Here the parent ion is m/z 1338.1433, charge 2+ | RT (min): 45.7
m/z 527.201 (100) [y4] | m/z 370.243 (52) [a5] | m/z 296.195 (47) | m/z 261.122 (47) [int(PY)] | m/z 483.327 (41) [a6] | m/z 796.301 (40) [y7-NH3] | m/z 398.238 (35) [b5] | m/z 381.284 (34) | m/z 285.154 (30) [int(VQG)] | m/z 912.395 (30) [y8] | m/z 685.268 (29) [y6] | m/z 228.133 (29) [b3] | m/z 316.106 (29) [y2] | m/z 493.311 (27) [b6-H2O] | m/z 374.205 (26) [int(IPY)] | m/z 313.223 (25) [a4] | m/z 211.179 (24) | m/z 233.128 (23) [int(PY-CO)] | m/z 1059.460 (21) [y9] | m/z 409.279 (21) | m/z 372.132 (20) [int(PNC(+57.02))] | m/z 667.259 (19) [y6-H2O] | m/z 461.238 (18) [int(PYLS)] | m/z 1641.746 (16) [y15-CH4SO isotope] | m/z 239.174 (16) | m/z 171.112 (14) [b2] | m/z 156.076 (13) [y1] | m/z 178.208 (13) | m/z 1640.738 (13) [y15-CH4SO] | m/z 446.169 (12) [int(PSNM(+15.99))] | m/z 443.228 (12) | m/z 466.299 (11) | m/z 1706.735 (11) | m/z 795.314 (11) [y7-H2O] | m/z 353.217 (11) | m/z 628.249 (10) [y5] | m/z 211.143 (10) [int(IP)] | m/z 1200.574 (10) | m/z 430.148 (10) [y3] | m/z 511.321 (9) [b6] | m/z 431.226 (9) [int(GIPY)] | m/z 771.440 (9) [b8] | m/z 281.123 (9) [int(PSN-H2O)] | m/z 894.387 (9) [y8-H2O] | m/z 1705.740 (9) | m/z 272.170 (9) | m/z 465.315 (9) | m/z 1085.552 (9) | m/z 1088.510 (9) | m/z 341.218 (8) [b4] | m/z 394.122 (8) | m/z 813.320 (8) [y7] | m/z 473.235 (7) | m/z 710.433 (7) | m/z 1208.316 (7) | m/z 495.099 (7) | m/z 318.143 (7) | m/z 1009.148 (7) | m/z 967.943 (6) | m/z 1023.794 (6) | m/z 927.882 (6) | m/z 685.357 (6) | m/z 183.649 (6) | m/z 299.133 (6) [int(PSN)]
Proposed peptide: GLGLGIPYLSPSNM(+15.99)SLFVQGTPNC(+57.02)H
Probability: 0.99
Modifications: oxidation on M14 and carbamidomethylation on C24
Calculated mass: 2674.2883 Da
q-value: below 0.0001
Protein's organism: Flavobacterium johnsoniae
Observed mass: 2674.272 Da
Stretches of unproven order: G1-L2, P7-Y8, L9-L16

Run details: Taxon: Flavobacterium johnsoniae UW101. The sample was digested using trypsin. Note that the instrument was Orbitrap Fusion Lumos.